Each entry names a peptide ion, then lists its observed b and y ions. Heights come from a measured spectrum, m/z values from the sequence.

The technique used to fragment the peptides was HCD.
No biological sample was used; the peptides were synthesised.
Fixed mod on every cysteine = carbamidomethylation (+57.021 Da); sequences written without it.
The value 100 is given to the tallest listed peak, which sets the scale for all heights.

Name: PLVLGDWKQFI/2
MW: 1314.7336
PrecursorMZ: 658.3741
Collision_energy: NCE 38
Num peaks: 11
132.102 7 y1
211.144 100 b2
279.170 7 y2
310.213 35 b3
407.229 3 y3
535.324 7 y4
595.345 5 b6
721.403 3 y5
893.452 3 y7
909.519 2 b8
1105.604 2 y9

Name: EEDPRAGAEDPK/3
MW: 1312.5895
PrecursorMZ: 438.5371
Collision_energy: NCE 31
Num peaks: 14
147.113 10 y1
244.166 100 y2
259.092 1 b2
359.193 1 y3
374.119 1 b3
422.220 1 y8^2
470.746 28 y9^2
488.235 2 y4
528.259 1 y10^2
559.272 1 y5
592.781 1 y11^2
616.294 2 y6
687.331 2 y7
826.369 1 b8

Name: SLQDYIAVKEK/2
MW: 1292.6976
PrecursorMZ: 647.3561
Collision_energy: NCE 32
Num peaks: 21
147.113 11 y1
201.123 45 b2
276.155 20 y2
329.182 13 b3
344.224 1 y6^2
404.250 63 y3
425.755 4 y7^2
444.209 21 b4
503.319 32 y4
547.298 31 y9^2
574.356 82 y5
603.840 10 y10^2
607.272 10 b5
687.440 56 y6
720.356 2 b6
791.393 3 b7
850.503 57 y7
890.462 1 b8
965.530 100 y8
1093.589 66 y9
1147.599 4 b10

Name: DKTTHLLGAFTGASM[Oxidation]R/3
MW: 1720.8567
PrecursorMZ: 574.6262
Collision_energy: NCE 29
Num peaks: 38
173.092 3 b3^2
175.119 14 y1
205.097 2 y3^2
244.129 5 b2
269.126 2 y5^2
292.145 8 b5^2
319.650 20 y6^2
345.177 6 b3
348.687 17 b6^2
393.184 7 y7^2
405.229 13 b7^2
409.186 16 y3
433.740 10 b8^2
446.225 2 b4
469.259 34 b9^2
480.223 17 y4
513.755 2 y10^2
537.245 100 y5
542.793 23 b10^2
570.298 2 y11^2
583.283 26 b5
593.317 15 b11^2
621.828 5 b12^2
638.293 73 y6
638.827 3 y12^2
657.346 2 b13^2
689.351 2 y13^2
696.367 20 b6
739.875 9 y14^2
774.380 3 b15^2
785.361 24 y7
809.452 8 b7
856.398 6 y8
866.473 8 b8
913.420 33 y9
937.510 35 b9
1026.504 10 y10
1084.579 13 b10

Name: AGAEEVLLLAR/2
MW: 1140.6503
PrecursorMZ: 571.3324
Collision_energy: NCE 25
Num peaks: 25
129.066 14 b2
175.119 11 y1
200.103 30 b3
246.156 39 y2
293.208 1 y5^2
329.146 30 b4
342.742 1 y6^2
359.240 54 y3
407.263 1 y7^2
458.188 26 b5
471.785 6 y8^2
472.324 65 y4
507.303 6 y9^2
535.814 2 y10^2
557.257 25 b6
585.408 100 y5
670.341 16 b7
684.477 57 y6
783.425 10 b8
813.519 51 y7
896.509 4 b9
942.562 20 y8
967.546 1 b10
1013.599 4 y9
1070.620 3 y10